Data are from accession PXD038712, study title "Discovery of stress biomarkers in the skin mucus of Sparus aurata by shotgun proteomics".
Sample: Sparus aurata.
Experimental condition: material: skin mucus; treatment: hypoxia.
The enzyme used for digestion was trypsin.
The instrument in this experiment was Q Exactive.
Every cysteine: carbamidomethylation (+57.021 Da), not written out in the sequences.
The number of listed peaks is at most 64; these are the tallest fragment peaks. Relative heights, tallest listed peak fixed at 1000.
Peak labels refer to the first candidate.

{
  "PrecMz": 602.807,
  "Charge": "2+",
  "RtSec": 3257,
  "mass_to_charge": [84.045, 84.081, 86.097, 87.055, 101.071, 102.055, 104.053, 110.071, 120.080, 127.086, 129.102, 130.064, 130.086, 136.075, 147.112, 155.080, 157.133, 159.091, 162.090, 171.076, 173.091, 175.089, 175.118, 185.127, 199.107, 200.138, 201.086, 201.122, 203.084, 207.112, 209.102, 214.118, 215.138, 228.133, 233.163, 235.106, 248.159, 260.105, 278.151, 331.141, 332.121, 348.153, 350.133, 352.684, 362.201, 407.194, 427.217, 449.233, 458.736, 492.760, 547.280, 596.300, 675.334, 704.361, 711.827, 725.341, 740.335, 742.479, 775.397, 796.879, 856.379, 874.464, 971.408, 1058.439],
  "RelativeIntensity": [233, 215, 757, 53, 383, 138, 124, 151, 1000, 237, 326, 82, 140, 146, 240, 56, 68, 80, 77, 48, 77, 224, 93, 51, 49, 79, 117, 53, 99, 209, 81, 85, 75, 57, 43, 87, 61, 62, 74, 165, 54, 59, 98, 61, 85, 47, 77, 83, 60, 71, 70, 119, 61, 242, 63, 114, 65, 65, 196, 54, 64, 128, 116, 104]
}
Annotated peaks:
y1 +K: 147.11
y2 +M: 278.15
y3 +E: 407.19
y6 +PTV: 704.36
y6²⁺: 352.68
y7 +A: 775.40
y8 +V: 874.46
b2 +AM: 203.08
b3 +Q: 331.14
y1-H2O: 129.10
y1-NH3: 130.09
y9-H2O²⁺: 492.76
a2: 175.09
internal PTVE: 427.22
immonium E-H2O: 84.05
immonium K-NH3: 84.08
immonium Q: 101.07
immonium E: 102.06
immonium M: 104.05
Possible identities:
1) AMQVAPTVEMK	99%
PTMs: none
Formula: C51H89N13O16S2
Monoisotopic mass: 1203.5992 Da
Explained intensity: 37%
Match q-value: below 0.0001
Protein: peptidylprolyl isomerase (PPWD1, A0A671WNU3)
Taxon: Sparus aurata
Measured neutral mass: 1203.599 Da
Apparently also in the isolation window: FSDMEFSNTK/2 at m/z 603.26, with b2 235.11, y2 248.16, b3 350.13, y3 362.20, y4 449.23, y5 596.30, y6 725.34, y7 856.38, y8 971.41, y9 1058.44